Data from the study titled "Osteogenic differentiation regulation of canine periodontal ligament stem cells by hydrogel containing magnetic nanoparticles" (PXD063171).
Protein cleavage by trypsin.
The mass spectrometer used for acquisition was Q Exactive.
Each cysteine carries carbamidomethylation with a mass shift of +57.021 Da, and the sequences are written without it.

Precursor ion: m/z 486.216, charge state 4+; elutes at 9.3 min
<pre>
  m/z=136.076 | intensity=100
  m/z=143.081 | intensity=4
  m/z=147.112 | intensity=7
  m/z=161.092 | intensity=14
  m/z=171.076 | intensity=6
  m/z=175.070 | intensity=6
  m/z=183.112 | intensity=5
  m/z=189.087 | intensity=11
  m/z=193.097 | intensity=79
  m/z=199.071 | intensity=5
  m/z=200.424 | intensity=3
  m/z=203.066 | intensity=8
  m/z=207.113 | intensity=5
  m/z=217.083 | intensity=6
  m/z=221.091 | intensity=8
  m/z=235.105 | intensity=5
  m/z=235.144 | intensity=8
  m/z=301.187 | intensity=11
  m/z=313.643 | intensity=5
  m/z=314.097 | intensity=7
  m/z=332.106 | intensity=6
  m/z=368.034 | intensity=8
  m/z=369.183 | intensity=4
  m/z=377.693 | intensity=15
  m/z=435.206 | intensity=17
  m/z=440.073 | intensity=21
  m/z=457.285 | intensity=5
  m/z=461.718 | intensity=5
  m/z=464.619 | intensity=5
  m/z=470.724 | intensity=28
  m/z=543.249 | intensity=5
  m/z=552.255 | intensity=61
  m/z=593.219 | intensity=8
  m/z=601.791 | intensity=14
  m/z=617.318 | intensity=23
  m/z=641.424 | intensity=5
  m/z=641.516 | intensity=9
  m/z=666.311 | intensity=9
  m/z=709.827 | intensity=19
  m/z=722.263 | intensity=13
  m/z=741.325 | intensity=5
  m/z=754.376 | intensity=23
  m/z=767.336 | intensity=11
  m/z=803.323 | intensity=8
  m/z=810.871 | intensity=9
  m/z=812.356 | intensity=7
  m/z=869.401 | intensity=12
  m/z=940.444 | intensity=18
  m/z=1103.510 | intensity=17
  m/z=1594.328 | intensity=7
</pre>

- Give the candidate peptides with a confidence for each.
  GYTSDSEVYADHCRPGK [almost certain]

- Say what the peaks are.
  y1 147.112; y3 301.187; y4 457.285; y5 617.318; y6 754.376; y6++ 377.693; y7 869.401; y7++ 435.206; y8 940.444; y8++ 470.724; y9 1103.510; y9++ 552.255; y10++ 601.791; y11++ 666.311; y12++ 709.827; y13++ 767.336; b2 221.091; y6-NH3++ 369.183; y8-H2O++ 461.718; y9-H2O++ 543.249; b6-H2O 593.219; b7-H2O 722.263; a2 193.097; int. TS-CO 161.092; int. TS-H2O 171.076; int. SD-CO 175.070; int. TS 189.087; int. SE-H2O 199.071; int. SD 203.066; int. SE 217.083; int. DSE-H2O 314.097; int. DSE 332.106; imm. Y 136.076

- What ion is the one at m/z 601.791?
  The ion at m/z 601.791 is y10++, corresponding to the last 10 residues (VYADHCRPGK), charge 2+.